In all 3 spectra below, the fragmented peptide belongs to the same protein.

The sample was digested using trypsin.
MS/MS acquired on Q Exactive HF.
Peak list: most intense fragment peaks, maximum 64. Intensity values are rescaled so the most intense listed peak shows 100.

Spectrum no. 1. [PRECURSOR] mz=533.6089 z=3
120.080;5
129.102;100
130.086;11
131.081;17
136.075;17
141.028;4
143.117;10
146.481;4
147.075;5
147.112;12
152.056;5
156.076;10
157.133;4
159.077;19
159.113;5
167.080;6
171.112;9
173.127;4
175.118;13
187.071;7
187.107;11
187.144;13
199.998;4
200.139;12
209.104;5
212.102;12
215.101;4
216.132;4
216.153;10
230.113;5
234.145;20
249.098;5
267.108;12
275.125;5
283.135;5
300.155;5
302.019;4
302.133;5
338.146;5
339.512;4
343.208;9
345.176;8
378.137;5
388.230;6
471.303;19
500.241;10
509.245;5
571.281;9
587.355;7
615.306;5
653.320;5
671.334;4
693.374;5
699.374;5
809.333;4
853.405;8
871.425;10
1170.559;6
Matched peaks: [(129.102, "y1-H2O"), (130.086, "y1-NH3"), (131.081, "a2"), (147.112, "y1"), (159.077, "b2"), (212.102, "b3-H2O"), (216.132, "y2-H2O"), (230.113, "b3"), (234.145, "y2"), (283.135, "b4-H2O"), (300.155, "int(DAL)"), (338.146, "int(AHE)"), (345.176, "y3-H2O"), (500.241, "y4"), (571.281, "y5"), (615.306, "b7"), (699.374, "y6"), (853.405, "y8-H2O"), (871.425, "y8"), (1170.559, "y11")]
Putative IDs: {"ASAAKDALGDKAHESK": "high"}

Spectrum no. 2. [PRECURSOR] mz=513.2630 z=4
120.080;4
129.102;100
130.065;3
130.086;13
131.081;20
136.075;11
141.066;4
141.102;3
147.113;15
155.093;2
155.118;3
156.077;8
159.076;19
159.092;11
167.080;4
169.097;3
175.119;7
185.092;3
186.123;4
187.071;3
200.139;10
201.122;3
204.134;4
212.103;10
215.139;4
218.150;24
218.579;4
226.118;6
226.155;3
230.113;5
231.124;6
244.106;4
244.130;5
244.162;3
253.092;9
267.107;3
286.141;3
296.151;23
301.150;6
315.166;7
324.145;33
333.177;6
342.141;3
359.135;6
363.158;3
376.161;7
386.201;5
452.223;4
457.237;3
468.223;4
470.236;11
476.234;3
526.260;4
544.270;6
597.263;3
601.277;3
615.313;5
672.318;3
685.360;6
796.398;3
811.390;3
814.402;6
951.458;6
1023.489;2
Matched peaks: [(129.102, "y1-H2O"), (130.086, "y1-NH3"), (131.081, "a2"), (141.066, "b2-H2O"), (147.113, "y1"), (159.076, "b2"), (200.139, "y2-H2O"), (201.122, "y2-NH3"), (212.103, "b3-H2O"), (218.150, "y2"), (230.113, "b3"), (286.141, "int(LGD)"), (301.150, "b4"), (315.166, "y3-H2O"), (333.177, "y3"), (386.201, "int(AAKD)"), (452.223, "y4-H2O"), (470.236, "y4"), (476.234, "y8(2+)"), (526.260, "b6-H2O"), (544.270, "b6"), (615.313, "b7"), (685.360, "y6"), (796.398, "y7-H2O"), (811.390, "y15(2+)"), (814.402, "y7"), (951.458, "y8")]
Putative IDs: {"ASAAKDALGDKAHESKHDAK": "high"}

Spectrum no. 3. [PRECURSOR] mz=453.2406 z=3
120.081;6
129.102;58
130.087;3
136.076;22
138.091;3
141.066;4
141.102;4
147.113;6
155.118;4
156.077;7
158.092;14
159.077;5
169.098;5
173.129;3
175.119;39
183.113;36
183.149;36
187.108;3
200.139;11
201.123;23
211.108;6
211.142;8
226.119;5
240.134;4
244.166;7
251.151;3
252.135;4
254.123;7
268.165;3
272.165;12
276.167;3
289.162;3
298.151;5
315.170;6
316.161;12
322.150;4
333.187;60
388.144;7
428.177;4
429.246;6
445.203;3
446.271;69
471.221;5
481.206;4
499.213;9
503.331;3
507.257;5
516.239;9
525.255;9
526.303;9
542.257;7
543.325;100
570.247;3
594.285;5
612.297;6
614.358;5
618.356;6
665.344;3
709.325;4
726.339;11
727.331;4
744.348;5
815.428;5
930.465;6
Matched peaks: [(141.066, "int(GT-H2O)"), (141.102, "int(AP-CO)"), (158.092, "y1-NH3"), (159.077, "int(GT)"), (169.098, "int(AP)"), (175.119, "y1"), (183.149, "int(PI-CO)"), (200.139, "int(AK)"), (201.123, "a2"), (211.108, "b2-H2O"), (211.142, "int(PI)"), (268.165, "int(PIG)"), (272.165, "y5(2+)"), (276.167, "y2"), (316.161, "y3-NH3"), (333.187, "y3"), (388.144, "int(DSNA)"), (429.246, "y4-NH3"), (445.203, "int(KDSN)"), (446.271, "y4"), (526.303, "y5-NH3"), (543.325, "y5"), (612.297, "b6-H2O"), (614.358, "y6"), (726.339, "b7-H2O"), (727.331, "b7-NH3"), (744.348, "b7"), (815.428, "y8"), (930.465, "y9")]
Putative IDs: {"EVAKDSNAPIGTR": "high"}

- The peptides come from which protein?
  Glucose-repressible gene protein (ALT_7230, A0AAN5YLY5, Aspergillus lentulus).

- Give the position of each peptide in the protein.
  EVAKDSNAPIGTR (29-41), ASAAKDALGDKAHESK (42-57), ASAAKDALGDKAHESKHDAK (42-61).

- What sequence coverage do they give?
  They cover 48% of the protein, 33 of its 69 residues.